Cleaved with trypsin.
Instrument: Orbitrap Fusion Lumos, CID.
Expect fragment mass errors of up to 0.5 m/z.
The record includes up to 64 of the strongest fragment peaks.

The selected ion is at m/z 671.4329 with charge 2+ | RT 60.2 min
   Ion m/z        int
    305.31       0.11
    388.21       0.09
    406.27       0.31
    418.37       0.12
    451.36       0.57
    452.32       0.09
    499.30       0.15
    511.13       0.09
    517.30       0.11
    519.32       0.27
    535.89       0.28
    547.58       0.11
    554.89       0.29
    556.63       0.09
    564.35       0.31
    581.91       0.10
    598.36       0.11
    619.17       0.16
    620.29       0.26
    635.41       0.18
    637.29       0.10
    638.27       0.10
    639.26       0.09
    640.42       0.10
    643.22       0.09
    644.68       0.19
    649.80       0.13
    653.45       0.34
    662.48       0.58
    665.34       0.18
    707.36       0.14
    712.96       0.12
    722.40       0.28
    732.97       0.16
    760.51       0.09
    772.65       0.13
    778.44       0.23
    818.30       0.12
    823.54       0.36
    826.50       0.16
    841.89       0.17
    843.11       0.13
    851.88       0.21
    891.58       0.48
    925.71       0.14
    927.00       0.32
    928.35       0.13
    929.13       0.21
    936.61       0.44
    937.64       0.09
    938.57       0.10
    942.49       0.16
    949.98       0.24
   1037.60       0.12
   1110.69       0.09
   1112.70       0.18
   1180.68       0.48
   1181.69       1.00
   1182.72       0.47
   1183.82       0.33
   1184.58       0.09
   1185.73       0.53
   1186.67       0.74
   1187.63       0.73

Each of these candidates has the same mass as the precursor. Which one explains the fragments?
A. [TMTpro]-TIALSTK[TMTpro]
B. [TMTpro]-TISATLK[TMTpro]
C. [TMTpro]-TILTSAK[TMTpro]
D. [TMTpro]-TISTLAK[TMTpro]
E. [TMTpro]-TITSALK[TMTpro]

Option: E; peptide: [TMTpro]-TITSALK[TMTpro]. The counts of b and y ions that match are 7 for A, 9 for B, 6 for C, 8 for D and 12 for E.

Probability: 0.85
Lower-ranked matches: [TMTpro]-TLTSALK[TMTpro] (0.10)
Annotated peaks (first sequence):
m/z 406.27: b1
m/z 451.36: y1
m/z 452.32: y1 iso1
m/z 519.32: b2
m/z 564.35: y2
m/z 620.29: b3
m/z 635.41: y3
m/z 662.48: precursor-H2O++
m/z 707.36: b4
m/z 722.40: y4
m/z 760.51: b5-H2O
m/z 778.44: b5
m/z 823.54: y5
m/z 891.58: b6
m/z 936.61: y6
m/z 937.64: y6 iso1